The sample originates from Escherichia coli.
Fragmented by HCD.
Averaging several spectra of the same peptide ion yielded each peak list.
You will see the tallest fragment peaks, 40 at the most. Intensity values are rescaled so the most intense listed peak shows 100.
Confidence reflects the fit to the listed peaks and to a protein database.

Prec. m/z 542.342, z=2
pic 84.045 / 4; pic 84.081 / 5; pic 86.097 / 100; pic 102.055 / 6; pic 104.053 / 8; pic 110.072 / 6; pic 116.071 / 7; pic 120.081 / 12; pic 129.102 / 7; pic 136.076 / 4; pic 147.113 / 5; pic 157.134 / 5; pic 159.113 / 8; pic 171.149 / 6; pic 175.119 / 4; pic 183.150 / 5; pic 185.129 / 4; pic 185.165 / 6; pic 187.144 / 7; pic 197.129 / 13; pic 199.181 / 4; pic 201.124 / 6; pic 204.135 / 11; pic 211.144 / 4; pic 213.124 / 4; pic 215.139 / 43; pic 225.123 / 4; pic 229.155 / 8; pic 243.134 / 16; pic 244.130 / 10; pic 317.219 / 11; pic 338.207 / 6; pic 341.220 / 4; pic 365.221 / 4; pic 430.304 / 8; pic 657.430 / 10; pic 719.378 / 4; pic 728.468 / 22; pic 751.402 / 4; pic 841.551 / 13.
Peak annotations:
y1 +K	147.113
y2 +G	204.135
y3 +L	317.219
y4 +L	430.304
y6 +NI	657.430
y7 +A	728.468
y8 +I	841.551
b2 +EI	243.134
y1-H2O	129.102
b2-H2O	225.123
b3-H2O	338.207
a1	102.055
a2	215.139
int(IA-CO)	157.134
int(IA)	185.129
int(NIL)	341.220
immonium E-H2O	84.045
immonium K-NH3	84.081
immonium L/I	86.097
What it could be: {"EIIANILLGK": "almost certain, 99%"}
Mods: none | Residues whose order the peaks leave open: E1-I2, N5-I6